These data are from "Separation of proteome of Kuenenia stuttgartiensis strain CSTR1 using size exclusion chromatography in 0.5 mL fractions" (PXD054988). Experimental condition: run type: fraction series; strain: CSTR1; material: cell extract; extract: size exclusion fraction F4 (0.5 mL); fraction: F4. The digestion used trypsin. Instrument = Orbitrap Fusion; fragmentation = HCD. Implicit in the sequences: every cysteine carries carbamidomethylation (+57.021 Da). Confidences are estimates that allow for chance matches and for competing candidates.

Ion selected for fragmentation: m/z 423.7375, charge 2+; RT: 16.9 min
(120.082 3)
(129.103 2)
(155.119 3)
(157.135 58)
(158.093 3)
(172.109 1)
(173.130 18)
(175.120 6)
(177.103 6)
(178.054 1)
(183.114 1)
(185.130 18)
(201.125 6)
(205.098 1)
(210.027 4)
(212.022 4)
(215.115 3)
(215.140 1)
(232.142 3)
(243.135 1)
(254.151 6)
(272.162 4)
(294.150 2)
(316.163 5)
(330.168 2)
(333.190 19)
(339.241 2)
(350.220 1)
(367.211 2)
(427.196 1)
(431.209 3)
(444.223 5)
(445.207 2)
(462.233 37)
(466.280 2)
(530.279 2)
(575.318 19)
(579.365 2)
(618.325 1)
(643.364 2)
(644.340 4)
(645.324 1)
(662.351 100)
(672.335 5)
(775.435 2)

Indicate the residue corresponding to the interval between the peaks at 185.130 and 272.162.
Measured gap 87.032 versus residue mass 87.032: a match to serine (S).

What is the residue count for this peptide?
Number of residues: 8.

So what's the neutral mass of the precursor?
Multiplying (m/z − 1.00728) by 2 gives a neutral mass of 845.460 Da.

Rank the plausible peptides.
ALSIETGR, 99%

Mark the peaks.
662.351 = y6 | 157.135 = a2 | 462.233 = y4 | 333.190 = y3 | 575.318 = y5 | 173.130 = int LS-CO | 185.130 = b2 | 201.125 = int LS | 175.120 = y1 | 254.151 = b3-H2O | 444.223 = y4-H2O | 316.163 = y3-NH3 | 272.162 = b3 | 644.340 = y6-H2O | 158.093 = y1-NH3 | 215.115 = y2-NH3 | 232.142 = y2 | 445.207 = y4-NH3 | 775.435 = y7 | 330.168 = int SIE | 183.114 = int LS-H2O | 215.140 = int IE-CO | 645.324 = y6-NH3 | 243.135 = int IE

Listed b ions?
b2 and b3.

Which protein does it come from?
Polyribonucleotide nucleotidyltransferase (pnp, A0A2C9CGM3, Kuenenia stuttgartiensis), residues 14 to 21.

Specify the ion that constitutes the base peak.
At m/z 662.351 the ion is y6, which denotes the last 6 residues (SIETGR), charge 1+.

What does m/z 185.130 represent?
At m/z 185.130: b2, corresponding to the first 2 residues (AL), charge 1+.